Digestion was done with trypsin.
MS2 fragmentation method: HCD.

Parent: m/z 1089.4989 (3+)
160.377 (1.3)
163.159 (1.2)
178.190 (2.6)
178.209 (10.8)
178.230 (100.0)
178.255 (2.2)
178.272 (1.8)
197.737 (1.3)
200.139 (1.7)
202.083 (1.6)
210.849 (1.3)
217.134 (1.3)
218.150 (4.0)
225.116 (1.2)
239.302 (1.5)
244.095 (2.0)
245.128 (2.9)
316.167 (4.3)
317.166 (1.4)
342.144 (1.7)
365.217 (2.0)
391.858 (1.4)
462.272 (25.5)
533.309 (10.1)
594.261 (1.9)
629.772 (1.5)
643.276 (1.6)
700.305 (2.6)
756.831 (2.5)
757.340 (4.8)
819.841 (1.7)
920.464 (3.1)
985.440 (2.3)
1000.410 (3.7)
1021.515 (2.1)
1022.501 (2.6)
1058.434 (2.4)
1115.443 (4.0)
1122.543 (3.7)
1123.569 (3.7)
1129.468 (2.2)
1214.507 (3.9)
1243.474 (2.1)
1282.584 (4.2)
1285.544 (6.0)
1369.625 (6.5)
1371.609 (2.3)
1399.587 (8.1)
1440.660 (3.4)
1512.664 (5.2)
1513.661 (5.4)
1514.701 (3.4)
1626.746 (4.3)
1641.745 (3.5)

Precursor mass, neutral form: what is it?
Mass (neutral) 3265.475 Da, computed as (m/z − 1.00728) × 3.

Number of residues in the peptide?
30 residues in total.

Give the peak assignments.
y2 +AK	218.150
y3 +F	365.217
y4 +P	462.272
y5 +A	533.309
y8 +NC[+57.0215]L	920.464
y9 +T	1021.515
y11 +C[+57.0215]T	1282.584
y12 +S	1369.625
y13 +A	1440.660
y15 +SN	1641.745
b9	1000.410
b10 +D	1115.443
b11 +V	1214.507
b12 +A	1285.544
b13 +N	1399.587
b13²⁺	700.305
b14 +I	1512.664
b14²⁺	756.831
y2-H2O	200.139
APF internal	316.167
b14 13C	1513.661

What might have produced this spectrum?
#1 GVNEQDYGHDVANIISNASC[+57.0215]TTNC[+57.0215]LAPFAK - almost certain, 99%

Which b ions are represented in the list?
b9, b10, b11, b12, b13 and b14.